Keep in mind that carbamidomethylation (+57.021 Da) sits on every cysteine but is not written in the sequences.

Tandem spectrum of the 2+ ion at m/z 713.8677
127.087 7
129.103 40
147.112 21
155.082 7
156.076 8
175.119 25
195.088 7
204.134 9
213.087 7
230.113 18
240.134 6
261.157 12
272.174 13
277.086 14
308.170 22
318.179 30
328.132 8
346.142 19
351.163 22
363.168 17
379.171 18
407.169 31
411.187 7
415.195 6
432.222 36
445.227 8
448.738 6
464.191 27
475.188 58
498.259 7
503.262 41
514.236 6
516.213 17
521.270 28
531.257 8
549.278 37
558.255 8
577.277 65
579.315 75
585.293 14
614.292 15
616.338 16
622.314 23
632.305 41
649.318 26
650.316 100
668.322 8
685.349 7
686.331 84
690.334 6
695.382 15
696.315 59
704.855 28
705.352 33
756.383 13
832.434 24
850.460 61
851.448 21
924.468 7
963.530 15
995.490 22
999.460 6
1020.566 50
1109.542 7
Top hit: GPDHGIHPLANGGGK
Confidence: 98%
Mods: none
Monoisotopic mass: 1425.7113 Da
Matched intensity: 55%
Cleavages seen: 13 of 14
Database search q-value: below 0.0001
Residues whose order the peaks leave open: H7-P8
Matched peaks: a2 (127.09), y1-H2O (129.10), y1 (147.11), b2 (155.08), HG internal (195.09), y2 (204.13), PD internal (213.09), y3 (261.16), y4 (318.18), a4 (379.17), b4 (407.17), y5-NH3 (415.20), y5 (432.22), b5 (464.19), b10^2 (498.26), y6 (503.26), a6 (549.28), b6 (577.28), y12^2 (579.32), y7 (616.34), b14-NH3^2 (632.31), y14^2 (685.35), b7-H2O (696.32), precursor-H2O^2 (704.86), precursor-NH3^2 (705.35), y9 (850.46), b9 (924.47), y10 (963.53), b10 (995.49), y11 (1020.57), b11 (1109.54)

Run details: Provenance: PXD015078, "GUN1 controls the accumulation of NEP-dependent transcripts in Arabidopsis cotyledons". The sample is from Arabidopsis thaliana. Sample details: strain: Col-0; genotype: wild type; material: seedlings (cotyledons); treatment: lincomycin; time: 6 days after sowing; extract: soluble protein fraction. The protease used was trypsin. The mass spectrometer used for acquisition was Q Exactive.